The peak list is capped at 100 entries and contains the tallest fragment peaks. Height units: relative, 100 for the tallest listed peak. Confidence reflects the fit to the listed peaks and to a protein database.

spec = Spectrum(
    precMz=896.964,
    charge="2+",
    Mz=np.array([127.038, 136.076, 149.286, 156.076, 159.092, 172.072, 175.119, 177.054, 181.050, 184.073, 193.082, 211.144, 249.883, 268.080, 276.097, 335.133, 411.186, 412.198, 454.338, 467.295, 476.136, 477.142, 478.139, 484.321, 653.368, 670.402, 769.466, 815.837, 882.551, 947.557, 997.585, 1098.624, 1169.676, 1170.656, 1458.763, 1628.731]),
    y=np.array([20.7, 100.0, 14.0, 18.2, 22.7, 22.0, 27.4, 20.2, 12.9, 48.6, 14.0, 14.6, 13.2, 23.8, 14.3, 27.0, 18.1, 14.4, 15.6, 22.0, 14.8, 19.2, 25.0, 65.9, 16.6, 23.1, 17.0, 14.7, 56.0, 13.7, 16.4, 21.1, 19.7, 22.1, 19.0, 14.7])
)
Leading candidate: NGYTSTATDIVWPLVR
Assignment confidence: almost certain
Could also be: none close
Explained intensity: 55% | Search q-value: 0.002 | Neutral mass: 1791.913 Da
Ions assigned:
136.076,imm(Y)
159.092,imm(W)
172.072,b2
175.119,y1
211.144,int. PL
335.133,b3
467.295,y4-NH3
484.321,y4
653.368,y5-NH3
670.402,y5
769.466,y6
882.551,y7
997.585,y8
1098.624,y9
1169.676,y10

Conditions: Species: Aspergillus niger. Colony section proteins digested with trypsin; peptides analysed by LC-MS/MS on a Q Exactive. Experimental condition: extract: tryptic peptides. Protein cleavage by trypsin. Instrument used: Q Exactive.